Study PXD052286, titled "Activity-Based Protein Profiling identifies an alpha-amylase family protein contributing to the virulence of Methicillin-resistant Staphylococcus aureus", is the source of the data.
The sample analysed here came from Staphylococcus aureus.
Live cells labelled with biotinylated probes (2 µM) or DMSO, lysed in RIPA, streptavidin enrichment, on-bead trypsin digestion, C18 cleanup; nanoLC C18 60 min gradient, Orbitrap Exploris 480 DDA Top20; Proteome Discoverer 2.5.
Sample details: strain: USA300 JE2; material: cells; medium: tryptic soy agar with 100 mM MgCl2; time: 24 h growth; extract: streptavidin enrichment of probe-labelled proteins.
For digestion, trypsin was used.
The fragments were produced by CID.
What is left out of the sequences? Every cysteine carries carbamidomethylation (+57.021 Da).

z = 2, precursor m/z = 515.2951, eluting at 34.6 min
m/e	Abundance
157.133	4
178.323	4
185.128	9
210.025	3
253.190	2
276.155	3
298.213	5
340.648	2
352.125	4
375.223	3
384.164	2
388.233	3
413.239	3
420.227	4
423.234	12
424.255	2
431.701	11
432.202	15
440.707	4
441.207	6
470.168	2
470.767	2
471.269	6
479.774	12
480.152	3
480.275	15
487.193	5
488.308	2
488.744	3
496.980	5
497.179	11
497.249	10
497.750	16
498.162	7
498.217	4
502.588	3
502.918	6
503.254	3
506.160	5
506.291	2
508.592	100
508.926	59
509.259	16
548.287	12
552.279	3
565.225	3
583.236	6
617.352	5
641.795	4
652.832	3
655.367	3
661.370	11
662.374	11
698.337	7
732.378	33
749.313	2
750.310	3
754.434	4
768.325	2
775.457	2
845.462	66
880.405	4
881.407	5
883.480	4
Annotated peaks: y(2) = 276.16, y(3) = 375.22, y(4) = 488.31, y(5) = 617.35, y(6) = 732.38, y(7) = 845.46, y(7)^2+ = 423.23, y(8)^2+ = 479.77, b(2) = 185.13, b(3) = 298.21, b(4) = 413.24, b(6) = 655.37, b(7) = 754.43, b(8) = 883.48, y(8)-H2O^2+ = 470.77, a(2) = 157.13, precursor-H2O^2+ = 506.29
Rank 1: ALIDELVEK 99%
Modifications: none
Calculated monoisotopic mass: 1028.5754 Da
Precursor mass error: +0.3 ppm
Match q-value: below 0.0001
Measured neutral mass: 1028.576 Da